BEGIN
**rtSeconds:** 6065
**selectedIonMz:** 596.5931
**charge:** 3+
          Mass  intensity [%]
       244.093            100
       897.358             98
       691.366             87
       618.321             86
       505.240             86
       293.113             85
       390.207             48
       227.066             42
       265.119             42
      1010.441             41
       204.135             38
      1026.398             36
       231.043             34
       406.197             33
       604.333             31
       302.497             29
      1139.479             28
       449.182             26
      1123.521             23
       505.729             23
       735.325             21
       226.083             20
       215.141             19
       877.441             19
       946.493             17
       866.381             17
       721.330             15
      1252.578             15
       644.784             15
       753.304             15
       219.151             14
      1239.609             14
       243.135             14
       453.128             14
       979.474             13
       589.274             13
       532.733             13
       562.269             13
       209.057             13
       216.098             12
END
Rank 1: DQYELLC(+305.07)LDNTR
Probability correct: 90%
Not ruled out: none
Explained intensity: 38%
Backbone bonds with an ion: 7 of 11
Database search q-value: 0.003
Protein: Serotransferrin (TF, P02787)
What each peak is: 216.098 a2, 226.083 b2-H2O, 227.066 b2-NH3, 244.093 b2, 390.207 y3, 406.197 internal YEL, 505.240 y4, 618.321 y5, 1026.398 y6, 1139.479 y7, 1252.578 y8

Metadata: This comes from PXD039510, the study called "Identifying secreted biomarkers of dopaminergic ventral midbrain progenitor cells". The sample was prepared from Homo sapiens. Enzyme used for proteolysis: trypsin. Fragmentation: HCD.